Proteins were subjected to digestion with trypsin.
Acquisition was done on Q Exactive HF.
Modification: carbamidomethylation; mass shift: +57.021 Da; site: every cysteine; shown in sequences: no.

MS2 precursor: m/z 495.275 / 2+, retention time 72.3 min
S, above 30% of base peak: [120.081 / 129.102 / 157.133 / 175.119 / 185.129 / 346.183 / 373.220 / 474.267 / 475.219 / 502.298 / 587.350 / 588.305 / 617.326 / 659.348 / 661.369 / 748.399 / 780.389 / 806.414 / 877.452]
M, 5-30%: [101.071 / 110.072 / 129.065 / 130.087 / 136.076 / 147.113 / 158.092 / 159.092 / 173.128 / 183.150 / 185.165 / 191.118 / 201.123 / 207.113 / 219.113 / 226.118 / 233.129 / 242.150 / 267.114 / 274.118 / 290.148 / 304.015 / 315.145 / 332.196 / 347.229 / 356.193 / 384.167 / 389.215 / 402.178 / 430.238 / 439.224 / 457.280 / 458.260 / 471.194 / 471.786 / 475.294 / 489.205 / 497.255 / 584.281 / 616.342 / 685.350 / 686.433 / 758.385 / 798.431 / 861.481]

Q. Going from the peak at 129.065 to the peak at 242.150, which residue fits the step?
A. With a residue mass of 113.084, leucine or isoleucine (L/I) matches the gap of 113.085.

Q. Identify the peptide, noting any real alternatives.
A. GALSWQSIK (prob. 0.99)

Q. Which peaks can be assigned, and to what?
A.
- a2, 101.071
- b2, 129.065
- y1-H2O, 129.102
- y1-NH3, 130.087
- y1, 147.113
- imm W, 159.092
- b3, 242.150
- y3, 347.229
- int. SWQ-H2O, 384.167
- int. SWQ, 402.178
- y4-H2O, 457.280
- y4-NH3, 458.260
- int. SWQS, 489.205
- b5-H2O, 497.255
- y5, 661.369
- y6, 748.399
- y7, 861.481
Another precursor seems to contribute: NKEIEALVITPTR/3 at m/z 495.29, with y1 175.119, y3 373.220, y4 474.267, y5 587.350, b6 685.350, b7 798.431